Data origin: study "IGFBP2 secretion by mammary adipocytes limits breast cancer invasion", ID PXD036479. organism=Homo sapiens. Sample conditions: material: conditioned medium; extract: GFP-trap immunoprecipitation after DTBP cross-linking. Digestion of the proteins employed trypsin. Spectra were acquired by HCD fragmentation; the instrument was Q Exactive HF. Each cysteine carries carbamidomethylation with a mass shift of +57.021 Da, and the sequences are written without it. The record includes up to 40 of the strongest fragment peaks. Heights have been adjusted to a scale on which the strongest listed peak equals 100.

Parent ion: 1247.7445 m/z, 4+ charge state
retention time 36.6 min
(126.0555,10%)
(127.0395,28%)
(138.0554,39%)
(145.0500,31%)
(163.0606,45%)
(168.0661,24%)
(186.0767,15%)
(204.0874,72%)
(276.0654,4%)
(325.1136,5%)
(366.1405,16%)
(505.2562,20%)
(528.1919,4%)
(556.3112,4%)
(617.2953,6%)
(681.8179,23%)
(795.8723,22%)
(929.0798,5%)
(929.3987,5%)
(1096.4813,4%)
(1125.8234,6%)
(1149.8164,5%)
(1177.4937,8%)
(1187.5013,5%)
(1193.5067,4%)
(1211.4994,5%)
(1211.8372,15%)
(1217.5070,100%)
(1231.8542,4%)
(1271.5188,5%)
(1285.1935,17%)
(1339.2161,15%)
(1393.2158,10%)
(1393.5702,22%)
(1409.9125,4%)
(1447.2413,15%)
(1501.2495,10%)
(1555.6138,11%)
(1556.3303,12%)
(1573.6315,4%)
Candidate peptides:
- CDSGFALDSEERNCTDIDECRISPDLCGR plus an N-glycan near 1541 Da; its composition is open [0.90]
Observed mass: 4986.949 Da
Ion assignments: 505.2562 y4, 617.2953 y10(2+), 681.8179 y11(2+), 795.8723 y13(2+), 1096.4813 y28(3+), 276.0654 b2, 138.0554 oxonium HexNAc fragment, 168.0661 oxonium HexNAc-2H2O, 186.0767 oxonium HexNAc-H2O, 204.0874 oxonium HexNAc, 366.1405 oxonium HexHexNAc, 528.1919 oxonium Hex2HexNAc, 1149.8164 Y0(3+), 1217.5070 Y1(3+), 1285.1935 Y2(3+), 1339.2161 Y3(3+)